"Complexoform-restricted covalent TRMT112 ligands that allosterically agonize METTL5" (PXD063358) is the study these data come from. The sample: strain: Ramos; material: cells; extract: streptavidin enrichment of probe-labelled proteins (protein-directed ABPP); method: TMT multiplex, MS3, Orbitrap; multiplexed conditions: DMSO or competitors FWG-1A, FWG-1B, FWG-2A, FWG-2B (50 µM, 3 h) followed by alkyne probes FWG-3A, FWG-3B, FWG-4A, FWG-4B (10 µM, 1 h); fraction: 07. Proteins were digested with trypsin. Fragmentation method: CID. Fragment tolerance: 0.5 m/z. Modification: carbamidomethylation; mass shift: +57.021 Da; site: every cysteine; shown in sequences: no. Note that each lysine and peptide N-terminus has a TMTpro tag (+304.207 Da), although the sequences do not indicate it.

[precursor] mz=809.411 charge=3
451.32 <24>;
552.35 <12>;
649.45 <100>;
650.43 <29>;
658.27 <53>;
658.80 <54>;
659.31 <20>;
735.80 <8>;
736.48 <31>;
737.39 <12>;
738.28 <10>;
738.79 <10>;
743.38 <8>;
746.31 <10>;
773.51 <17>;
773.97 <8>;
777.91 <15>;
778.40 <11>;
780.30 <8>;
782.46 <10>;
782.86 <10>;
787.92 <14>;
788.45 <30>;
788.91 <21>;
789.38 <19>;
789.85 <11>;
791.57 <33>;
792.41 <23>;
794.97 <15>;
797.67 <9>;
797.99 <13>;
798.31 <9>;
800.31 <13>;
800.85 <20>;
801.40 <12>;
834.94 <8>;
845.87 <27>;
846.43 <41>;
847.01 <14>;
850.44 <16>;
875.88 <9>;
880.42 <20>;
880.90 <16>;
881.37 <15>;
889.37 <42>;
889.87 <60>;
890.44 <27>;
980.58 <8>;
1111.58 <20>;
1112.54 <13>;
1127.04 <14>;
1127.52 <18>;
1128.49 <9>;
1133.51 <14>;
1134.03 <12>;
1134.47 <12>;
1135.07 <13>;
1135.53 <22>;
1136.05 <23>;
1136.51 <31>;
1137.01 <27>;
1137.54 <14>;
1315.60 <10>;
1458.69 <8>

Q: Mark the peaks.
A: y1 +K 451.32; y2 +T 552.35; y3 +P 649.45; y4 +S 736.48; y5 +N 850.44; y7 +CT 1111.58; b6 980.58; b9 +GYD 1315.60; b9++ 658.80; b10++ +C 738.79; b11++ +T 788.91; b12++ +N 845.87; b13++ +S 889.87; b10-NH3 1458.69; b13-H2O++ 880.42; y3 isotope 650.43; y4 isotope 737.39; y7 isotope 1112.54

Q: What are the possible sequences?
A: RAETFAGYDCTNSPTK - 99%

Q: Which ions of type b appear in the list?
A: b6, b9, b10, b11, b12 and b13.

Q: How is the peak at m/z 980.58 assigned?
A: m/z 980.58 represents b6, namely the first 6 residues (RAETFA), charge 1+.

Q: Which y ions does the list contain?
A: y1, y2, y3, y4, y5 and y7.

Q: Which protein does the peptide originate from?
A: Rho guanine nucleotide exchange factor 18 (ARHGEF18, Q6ZSZ5), residues 909 to 924.